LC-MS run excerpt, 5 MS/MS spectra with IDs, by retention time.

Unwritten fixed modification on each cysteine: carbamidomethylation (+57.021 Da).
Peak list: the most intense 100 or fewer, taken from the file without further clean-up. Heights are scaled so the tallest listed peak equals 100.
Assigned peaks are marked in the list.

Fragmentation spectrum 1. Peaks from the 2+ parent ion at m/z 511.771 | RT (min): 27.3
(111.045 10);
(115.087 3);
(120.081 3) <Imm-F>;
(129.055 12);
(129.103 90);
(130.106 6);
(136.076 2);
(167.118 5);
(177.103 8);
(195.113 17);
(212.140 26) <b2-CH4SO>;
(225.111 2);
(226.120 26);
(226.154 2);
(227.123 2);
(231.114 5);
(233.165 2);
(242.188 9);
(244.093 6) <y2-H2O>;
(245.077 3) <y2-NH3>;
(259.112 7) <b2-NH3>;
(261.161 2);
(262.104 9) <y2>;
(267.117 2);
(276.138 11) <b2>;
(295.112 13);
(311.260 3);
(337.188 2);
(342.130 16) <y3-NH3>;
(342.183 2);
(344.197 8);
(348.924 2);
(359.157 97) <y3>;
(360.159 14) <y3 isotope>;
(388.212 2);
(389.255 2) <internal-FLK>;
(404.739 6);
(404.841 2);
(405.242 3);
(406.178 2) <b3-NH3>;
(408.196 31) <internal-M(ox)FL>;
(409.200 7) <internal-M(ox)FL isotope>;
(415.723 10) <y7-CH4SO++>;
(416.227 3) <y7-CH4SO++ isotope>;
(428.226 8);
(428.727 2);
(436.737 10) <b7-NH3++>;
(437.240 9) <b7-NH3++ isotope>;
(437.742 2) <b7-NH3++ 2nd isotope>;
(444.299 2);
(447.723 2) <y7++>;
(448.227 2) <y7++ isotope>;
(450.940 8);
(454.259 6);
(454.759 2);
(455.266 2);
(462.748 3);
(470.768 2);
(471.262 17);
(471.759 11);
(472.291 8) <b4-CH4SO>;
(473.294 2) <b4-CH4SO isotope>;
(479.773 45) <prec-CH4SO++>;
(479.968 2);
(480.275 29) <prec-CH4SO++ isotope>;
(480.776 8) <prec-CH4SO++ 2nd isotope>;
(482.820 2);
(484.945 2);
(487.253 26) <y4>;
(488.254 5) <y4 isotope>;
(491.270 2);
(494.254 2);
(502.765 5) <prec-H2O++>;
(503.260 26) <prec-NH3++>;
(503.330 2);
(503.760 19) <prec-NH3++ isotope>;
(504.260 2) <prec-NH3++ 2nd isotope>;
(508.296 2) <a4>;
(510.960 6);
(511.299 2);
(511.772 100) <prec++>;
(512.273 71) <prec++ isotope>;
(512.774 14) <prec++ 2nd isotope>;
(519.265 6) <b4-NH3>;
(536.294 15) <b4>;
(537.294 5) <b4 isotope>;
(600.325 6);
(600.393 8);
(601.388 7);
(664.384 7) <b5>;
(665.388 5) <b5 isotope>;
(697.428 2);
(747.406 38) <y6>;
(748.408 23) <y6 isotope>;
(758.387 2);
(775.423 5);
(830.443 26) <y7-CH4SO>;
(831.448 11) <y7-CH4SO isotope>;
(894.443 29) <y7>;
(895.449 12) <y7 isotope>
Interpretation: KM(ox)FLKPQD
Posterior probability: 99%

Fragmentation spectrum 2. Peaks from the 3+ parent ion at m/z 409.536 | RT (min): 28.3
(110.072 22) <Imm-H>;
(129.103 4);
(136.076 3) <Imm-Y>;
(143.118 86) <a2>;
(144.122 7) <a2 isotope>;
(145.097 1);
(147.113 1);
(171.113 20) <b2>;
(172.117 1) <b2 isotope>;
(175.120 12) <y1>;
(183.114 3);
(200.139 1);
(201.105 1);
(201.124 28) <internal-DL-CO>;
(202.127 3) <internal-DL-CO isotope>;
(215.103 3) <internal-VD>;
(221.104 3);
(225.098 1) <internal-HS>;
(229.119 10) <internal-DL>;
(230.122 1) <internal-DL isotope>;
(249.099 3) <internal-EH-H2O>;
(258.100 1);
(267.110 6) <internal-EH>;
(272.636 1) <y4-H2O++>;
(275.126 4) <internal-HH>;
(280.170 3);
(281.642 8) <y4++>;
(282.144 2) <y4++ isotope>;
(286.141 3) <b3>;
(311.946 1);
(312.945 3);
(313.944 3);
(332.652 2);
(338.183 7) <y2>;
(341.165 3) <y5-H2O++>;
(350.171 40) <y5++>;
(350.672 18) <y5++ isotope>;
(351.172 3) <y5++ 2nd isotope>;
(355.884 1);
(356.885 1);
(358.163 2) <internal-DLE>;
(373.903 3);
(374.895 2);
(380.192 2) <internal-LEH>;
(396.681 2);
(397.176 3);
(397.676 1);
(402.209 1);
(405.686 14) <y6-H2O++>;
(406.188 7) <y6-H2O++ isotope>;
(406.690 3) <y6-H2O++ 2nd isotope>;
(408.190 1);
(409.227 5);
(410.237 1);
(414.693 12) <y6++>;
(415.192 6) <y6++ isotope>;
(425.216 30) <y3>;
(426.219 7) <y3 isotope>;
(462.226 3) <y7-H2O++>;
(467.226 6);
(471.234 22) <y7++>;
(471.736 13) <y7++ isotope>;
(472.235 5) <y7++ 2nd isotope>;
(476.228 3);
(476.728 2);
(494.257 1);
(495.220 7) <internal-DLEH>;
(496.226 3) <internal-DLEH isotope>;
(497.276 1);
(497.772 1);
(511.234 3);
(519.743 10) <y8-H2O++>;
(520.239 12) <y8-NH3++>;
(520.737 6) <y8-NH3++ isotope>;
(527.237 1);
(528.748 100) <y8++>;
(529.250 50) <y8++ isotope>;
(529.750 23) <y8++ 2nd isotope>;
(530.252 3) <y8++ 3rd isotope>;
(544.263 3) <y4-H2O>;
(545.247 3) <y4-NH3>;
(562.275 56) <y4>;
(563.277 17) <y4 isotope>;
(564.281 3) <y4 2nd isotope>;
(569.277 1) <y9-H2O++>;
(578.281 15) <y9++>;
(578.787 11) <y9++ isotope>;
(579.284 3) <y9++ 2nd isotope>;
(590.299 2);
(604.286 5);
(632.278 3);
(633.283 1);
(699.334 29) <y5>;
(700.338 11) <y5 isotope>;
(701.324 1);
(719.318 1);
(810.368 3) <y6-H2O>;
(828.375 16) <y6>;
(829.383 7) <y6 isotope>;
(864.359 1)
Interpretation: AVDLEHHSYR
Posterior probability: 99%

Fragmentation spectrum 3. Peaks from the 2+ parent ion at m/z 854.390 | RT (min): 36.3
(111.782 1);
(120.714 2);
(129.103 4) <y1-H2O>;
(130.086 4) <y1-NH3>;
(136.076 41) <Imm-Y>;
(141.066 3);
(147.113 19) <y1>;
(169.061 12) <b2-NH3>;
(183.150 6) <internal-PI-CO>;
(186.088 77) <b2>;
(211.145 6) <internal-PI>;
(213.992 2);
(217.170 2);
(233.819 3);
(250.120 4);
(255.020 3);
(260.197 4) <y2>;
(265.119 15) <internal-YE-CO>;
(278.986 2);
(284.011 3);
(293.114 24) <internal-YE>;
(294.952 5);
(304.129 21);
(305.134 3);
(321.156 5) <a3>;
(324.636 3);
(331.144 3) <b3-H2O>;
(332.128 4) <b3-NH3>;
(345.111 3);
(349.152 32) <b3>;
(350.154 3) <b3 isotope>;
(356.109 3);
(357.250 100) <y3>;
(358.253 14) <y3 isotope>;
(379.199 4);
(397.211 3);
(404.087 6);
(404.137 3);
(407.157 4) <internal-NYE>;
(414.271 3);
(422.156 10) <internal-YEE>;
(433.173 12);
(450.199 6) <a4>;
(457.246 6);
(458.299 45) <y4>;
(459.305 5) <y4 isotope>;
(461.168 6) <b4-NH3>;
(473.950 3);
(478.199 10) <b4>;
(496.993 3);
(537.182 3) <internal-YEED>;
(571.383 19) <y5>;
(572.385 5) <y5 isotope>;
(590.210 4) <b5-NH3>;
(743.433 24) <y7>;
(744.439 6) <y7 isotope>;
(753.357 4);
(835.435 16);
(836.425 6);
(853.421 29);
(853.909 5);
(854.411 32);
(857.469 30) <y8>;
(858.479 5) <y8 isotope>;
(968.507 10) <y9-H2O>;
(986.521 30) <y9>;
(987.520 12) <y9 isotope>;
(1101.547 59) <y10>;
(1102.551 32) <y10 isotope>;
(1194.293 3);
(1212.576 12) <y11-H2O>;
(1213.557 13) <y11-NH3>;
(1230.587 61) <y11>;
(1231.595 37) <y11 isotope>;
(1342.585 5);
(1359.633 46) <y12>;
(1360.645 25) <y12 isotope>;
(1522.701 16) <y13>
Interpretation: ANYEEDENGDITPIK
Posterior probability: 99%

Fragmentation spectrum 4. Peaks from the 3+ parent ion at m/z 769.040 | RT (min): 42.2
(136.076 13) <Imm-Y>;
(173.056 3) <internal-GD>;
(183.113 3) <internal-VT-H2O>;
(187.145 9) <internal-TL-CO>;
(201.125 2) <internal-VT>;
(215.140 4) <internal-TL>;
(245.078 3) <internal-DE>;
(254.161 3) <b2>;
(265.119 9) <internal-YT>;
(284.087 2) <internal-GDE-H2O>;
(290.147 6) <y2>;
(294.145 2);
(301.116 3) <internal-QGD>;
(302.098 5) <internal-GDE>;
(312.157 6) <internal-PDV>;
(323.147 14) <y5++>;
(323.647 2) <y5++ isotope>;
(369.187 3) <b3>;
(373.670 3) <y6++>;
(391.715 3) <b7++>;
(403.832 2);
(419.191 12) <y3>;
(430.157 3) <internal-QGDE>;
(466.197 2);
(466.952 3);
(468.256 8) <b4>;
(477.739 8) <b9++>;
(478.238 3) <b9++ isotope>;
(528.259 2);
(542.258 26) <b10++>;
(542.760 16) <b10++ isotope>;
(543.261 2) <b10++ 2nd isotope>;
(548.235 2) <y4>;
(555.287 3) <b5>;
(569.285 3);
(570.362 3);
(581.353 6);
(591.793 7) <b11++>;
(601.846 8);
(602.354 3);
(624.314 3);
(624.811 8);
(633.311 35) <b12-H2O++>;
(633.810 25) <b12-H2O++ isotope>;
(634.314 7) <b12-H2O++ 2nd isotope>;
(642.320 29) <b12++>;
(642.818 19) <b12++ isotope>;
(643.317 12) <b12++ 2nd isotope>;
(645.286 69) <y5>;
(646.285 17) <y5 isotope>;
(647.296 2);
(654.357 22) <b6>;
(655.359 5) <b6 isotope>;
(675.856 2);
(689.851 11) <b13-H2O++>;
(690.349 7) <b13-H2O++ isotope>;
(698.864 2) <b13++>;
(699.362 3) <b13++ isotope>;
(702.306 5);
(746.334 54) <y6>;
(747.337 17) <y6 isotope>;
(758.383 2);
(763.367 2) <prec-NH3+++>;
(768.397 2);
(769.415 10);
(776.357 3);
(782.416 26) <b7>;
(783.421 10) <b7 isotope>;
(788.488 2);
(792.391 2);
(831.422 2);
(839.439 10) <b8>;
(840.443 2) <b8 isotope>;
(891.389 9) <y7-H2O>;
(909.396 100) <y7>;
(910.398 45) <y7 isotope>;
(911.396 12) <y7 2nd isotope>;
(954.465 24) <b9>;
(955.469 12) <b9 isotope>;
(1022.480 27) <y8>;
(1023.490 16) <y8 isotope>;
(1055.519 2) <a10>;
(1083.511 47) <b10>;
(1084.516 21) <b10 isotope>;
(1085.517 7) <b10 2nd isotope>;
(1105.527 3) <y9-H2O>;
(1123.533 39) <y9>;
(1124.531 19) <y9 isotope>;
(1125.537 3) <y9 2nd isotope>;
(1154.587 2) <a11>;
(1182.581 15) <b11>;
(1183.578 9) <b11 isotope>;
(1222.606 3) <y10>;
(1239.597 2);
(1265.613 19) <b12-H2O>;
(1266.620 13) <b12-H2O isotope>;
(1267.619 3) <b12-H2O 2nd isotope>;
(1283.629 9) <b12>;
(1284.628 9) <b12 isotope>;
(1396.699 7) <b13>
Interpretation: RPDVSVQGDEVTLYTPEERD
Posterior probability: 99%

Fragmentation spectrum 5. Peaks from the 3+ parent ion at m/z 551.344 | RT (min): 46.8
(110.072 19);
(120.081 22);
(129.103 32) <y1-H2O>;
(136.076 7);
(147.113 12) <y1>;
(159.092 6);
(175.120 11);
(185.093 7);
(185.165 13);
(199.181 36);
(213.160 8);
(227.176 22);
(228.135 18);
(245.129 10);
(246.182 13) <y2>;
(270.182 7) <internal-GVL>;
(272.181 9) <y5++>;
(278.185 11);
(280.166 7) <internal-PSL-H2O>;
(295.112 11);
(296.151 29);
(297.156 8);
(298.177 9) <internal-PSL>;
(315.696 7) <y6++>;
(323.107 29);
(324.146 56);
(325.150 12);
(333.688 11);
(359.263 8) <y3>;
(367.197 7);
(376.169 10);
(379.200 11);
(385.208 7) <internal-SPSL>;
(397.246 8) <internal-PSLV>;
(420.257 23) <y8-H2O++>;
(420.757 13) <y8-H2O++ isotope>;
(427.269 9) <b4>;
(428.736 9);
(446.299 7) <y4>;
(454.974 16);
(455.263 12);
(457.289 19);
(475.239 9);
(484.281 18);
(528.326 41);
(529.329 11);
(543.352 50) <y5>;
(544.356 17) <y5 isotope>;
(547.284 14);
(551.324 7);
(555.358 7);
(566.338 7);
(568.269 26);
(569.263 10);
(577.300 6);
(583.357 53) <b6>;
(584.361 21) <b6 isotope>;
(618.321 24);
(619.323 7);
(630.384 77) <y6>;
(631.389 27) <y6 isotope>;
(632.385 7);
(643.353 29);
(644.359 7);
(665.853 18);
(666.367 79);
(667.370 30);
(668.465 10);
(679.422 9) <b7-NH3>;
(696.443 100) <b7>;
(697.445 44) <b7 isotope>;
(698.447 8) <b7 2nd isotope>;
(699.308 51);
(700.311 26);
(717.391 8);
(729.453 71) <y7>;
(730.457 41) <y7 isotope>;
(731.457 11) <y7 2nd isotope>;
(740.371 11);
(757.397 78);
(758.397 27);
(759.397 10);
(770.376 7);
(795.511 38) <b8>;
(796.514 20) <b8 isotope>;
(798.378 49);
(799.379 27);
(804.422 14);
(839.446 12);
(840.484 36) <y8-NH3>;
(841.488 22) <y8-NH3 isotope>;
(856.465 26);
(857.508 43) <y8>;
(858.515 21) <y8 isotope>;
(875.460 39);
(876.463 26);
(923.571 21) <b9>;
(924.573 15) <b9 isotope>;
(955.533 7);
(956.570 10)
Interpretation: KLGQGVLVQVSPSLVK
Posterior probability: 99%

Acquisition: The sample material stems from Homo sapiens. Peptides were fragmented with HCD.